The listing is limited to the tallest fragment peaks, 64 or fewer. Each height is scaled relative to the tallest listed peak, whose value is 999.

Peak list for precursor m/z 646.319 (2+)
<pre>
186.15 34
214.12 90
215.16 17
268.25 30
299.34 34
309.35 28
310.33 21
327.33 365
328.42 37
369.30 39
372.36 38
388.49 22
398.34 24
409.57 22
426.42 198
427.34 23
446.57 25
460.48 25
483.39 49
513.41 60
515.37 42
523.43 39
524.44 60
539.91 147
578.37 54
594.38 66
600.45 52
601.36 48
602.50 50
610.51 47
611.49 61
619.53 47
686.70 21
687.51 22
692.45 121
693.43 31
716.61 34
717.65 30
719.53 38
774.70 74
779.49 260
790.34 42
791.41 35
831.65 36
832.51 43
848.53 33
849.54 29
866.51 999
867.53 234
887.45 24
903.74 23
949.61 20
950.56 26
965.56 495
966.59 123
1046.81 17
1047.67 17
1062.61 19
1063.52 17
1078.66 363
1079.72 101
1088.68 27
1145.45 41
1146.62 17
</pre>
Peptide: NVLVSSND[Carbamidomethyl]C[Carbamidomethyl]VK
P(correct): 85%
Lower-ranked matches: other [15%]
Calculated mass: 1290.6238 Da | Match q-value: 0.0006 | Neutral mass: 1290.623 Da
Fragment matches:
- 186.15: a2
- 214.12: b2
- 299.34: a3
- 309.35: b3-H2O
- 327.33: b3
- 398.34: a4
- 426.42: b4
- 427.34: b4 iso1
- 483.39: y8^2+
- 513.41: b5
- 539.91: y9^2+
- 578.37: y4
- 600.45: b6
- 692.45: y5
- 693.43: y5 iso1
- 779.49: y6
- 848.53: y7-H2O
- 866.51: y7
- 867.53: y7 iso1
- 965.56: y8
- 966.59: y8 iso1
- 1078.66: y9
- 1079.72: y9 iso1

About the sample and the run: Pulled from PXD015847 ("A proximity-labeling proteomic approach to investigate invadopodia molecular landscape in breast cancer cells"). Source species: Homo sapiens. Experimental condition: strain: MDA-MB-231; material: cells; extract: avidin pulldown of biotinylated proteins. The protease here was trypsin. The peptides were measured on LTQ Orbitrap Velos. Fragment m/z values are accurate only to about 0.5.